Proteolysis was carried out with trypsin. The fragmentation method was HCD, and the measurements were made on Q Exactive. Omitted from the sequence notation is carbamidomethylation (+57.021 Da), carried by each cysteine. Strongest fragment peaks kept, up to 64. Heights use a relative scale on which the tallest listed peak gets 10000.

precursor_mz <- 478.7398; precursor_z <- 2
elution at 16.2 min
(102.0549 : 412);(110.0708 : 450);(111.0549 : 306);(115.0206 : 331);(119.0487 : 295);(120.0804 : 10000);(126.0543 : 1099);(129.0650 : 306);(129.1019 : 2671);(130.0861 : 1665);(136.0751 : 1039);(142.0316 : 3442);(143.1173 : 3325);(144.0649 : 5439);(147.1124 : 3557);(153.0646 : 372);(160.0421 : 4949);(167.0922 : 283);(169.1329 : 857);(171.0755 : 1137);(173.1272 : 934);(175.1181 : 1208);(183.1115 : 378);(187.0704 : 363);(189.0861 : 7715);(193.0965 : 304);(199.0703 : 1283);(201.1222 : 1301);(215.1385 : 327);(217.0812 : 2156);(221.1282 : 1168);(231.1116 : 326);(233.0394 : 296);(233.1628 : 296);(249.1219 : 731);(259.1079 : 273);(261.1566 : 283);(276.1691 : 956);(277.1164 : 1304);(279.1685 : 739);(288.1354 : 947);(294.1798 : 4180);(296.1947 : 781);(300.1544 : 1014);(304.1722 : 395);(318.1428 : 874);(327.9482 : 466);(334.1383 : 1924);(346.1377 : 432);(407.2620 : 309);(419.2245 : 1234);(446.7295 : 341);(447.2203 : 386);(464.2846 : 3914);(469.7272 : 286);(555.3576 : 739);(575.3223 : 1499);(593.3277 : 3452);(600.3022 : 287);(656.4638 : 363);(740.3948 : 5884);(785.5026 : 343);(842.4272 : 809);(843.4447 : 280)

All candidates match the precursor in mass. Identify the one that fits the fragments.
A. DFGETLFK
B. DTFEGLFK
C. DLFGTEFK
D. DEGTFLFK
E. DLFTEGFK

B, sequence DTFEGLFK. Count the b and y ions that match: 3 for A, 7 for B, 2 for C, 3 for D and 2 for E.

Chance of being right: 99%
Peaks accounted for: 102.05 (immonium E); 120.08 (immonium F); 129.10 (y1-H2O); 130.09 (y1-NH3); 147.11 (y1); 187.07 (internal EG); 189.09 (a2); 199.07 (b2-H2O); 217.08 (b2); 221.13 (internal TF-CO); 231.11 (internal TF-H2O); 233.16 (internal LF-CO); 249.12 (internal TF); 259.11 (internal FE-H2O); 261.16 (internal LF); 276.17 (y2-H2O); 277.12 (internal FE); 294.18 (y2); 300.15 (internal EGL); 334.14 (internal FEG); 346.14 (b3-H2O); 407.26 (y3); 447.22 (internal FEGL); 464.28 (y4); 575.32 (y5-H2O); 593.33 (y5); 740.39 (y6)